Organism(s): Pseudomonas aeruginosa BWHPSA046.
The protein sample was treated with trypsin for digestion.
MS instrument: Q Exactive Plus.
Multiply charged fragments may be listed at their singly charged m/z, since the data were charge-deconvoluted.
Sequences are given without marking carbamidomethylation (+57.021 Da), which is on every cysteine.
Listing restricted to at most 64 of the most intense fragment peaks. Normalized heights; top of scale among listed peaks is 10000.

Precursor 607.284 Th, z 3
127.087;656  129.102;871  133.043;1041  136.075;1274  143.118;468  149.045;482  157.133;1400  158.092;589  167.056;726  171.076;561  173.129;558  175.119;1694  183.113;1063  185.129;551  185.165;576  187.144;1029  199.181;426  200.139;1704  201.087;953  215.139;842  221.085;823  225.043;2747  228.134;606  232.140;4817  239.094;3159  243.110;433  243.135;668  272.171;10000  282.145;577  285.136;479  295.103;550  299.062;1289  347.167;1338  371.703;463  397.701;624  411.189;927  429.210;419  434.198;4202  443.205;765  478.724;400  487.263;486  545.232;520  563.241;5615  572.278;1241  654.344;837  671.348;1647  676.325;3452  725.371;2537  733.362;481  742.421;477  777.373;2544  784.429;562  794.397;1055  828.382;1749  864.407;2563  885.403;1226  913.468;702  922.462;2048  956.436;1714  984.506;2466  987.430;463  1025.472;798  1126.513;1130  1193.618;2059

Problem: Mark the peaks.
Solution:
133.043 Imm-C(cam)
157.133 a2
158.092 y1-NH3
175.119 y1
185.129 b2
187.144 int TL-CO
215.139 int TL
232.140 y2
243.135 int LE
285.136 int FH
347.167 y3
434.198 y4
443.205 b8²⁺
478.724 b9²⁺
545.232 y5-H2O
563.241 y5
676.325 y6
725.371 b7
777.373 y7
864.407 y8
885.403 b8
956.436 b9
1025.472 b10-H2O
1126.513 b11-H2O

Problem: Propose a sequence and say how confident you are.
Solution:
* ALFHQGACASTLESN(deam)GR, probability 0.99

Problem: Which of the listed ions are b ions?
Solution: b2, b7, b8 and b9.

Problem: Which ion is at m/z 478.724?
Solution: The peak at m/z 478.724 belongs to b9²⁺, i.e. the first 9 residues (ALFHQGACA), charge 2+.